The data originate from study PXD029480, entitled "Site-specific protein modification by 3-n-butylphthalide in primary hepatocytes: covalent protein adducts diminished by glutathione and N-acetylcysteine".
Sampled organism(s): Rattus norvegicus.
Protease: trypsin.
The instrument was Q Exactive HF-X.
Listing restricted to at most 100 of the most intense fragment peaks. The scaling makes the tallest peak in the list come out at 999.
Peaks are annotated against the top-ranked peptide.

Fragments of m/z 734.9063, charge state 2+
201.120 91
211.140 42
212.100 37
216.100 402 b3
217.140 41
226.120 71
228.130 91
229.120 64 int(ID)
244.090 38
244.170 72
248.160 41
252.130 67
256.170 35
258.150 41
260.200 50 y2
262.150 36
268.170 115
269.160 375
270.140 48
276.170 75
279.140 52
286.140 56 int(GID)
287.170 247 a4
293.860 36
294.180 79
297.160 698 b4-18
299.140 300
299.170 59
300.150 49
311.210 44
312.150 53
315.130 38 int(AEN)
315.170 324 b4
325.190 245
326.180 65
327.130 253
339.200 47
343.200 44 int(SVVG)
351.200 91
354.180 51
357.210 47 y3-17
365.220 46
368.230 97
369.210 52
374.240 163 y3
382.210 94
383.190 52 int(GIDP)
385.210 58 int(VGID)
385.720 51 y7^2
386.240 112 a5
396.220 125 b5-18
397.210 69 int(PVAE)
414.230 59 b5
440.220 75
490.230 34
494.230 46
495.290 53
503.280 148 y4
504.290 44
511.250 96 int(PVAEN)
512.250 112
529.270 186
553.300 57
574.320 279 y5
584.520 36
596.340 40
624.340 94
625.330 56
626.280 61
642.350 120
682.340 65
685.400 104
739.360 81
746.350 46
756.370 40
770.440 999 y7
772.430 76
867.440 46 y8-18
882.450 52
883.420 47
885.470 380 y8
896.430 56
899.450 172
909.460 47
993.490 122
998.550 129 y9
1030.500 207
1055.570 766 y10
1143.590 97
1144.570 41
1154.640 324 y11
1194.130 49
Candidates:
#1 GASVVGIDPVAENIK (secure)
Calculated monoisotopic mass: 1467.7933 Da
Precursor error: +3.2 ppm
Bond coverage: 10 of 14
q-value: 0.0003
From protein: Ubiquinone biosynthesis O-methyltransferase, mitochondrial (Coq3, Q63159)
Residues: 168-182
Protein's organism: Rattus norvegicus
Measured neutral mass: 1467.798 Da
Specificity: one end was not made by the enzyme